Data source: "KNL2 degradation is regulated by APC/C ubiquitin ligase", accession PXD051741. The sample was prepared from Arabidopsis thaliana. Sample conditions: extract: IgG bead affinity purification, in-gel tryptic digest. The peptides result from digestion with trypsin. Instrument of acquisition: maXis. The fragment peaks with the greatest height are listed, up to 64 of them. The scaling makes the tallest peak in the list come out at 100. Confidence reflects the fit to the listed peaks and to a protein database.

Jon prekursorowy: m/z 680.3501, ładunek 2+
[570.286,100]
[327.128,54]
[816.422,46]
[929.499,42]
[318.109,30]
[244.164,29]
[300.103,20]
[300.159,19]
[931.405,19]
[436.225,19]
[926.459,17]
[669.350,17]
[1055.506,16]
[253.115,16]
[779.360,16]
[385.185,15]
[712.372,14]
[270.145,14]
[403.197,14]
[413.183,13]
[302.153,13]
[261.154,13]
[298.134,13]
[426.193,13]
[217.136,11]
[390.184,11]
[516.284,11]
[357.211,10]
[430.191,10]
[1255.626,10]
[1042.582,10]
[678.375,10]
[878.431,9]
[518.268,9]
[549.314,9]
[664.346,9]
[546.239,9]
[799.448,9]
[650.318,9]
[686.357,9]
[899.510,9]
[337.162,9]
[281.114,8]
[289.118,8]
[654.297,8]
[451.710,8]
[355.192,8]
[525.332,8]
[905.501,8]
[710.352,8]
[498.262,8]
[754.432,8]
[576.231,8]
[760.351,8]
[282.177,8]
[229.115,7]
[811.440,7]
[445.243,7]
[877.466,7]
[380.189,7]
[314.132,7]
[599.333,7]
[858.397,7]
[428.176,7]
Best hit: EGMLLFVPNDPK (99%)
Monoisotopic mass: 1358.6904 Da; Mass error: -3.5 ppm; Share of listed intensity explained: 42%; Observed mass: 1358.686 Da; Residues the ladder does not order: E1-M3, P8-D10, P11-K12
Ion assignments:
[570.286,100] [y5]
[327.128,54] [PND internal]
[816.422,46] [y7]
[929.499,42] [y8]
[318.109,30] [b3]
[244.164,29] [y2]
[300.103,20] [b3-H2O]
[300.159,19] [unassigned]
[931.405,19] [unassigned]
[436.225,19] [unassigned]
[926.459,17] [unassigned]
[669.350,17] [y6]
[1055.506,16] [unassigned]
[253.115,16] [unassigned]
[779.360,16] [unassigned]
[385.185,15] [unassigned]
[712.372,14] [unassigned]
[270.145,14] [unassigned]
[403.197,14] [unassigned]
[413.183,13] [b4-H2O]
[302.153,13] [GML internal]
[261.154,13] [unassigned]
[298.134,13] [unassigned]
[426.193,13] [VPND internal]
[217.136,11] [unassigned]
[390.184,11] [unassigned]
[516.284,11] [unassigned]
[357.211,10] [unassigned]
[430.191,10] [unassigned]
[1255.626,10] [unassigned]
[1042.582,10] [y9]
[678.375,10] [unassigned]
[878.431,9] [unassigned]
[518.268,9] [unassigned]
[549.314,9] [unassigned]
[664.346,9] [unassigned]
[546.239,9] [unassigned]
[799.448,9] [unassigned]
[650.318,9] [unassigned]
[686.357,9] [unassigned]
[899.510,9] [unassigned]
[337.162,9] [unassigned]
[281.114,8] [unassigned]
[289.118,8] [unassigned]
[654.297,8] [unassigned]
[451.710,8] [unassigned]
[355.192,8] [unassigned]
[525.332,8] [unassigned]
[905.501,8] [unassigned]
[710.352,8] [unassigned]
[498.262,8] [unassigned]
[754.432,8] [unassigned]
[576.231,8] [unassigned]
[760.351,8] [unassigned]
[282.177,8] [unassigned]
[229.115,7] [unassigned]
[811.440,7] [unassigned]
[445.243,7] [unassigned]
[877.466,7] [unassigned]
[380.189,7] [unassigned]
[314.132,7] [unassigned]
[599.333,7] [unassigned]
[858.397,7] [unassigned]
[428.176,7] [unassigned]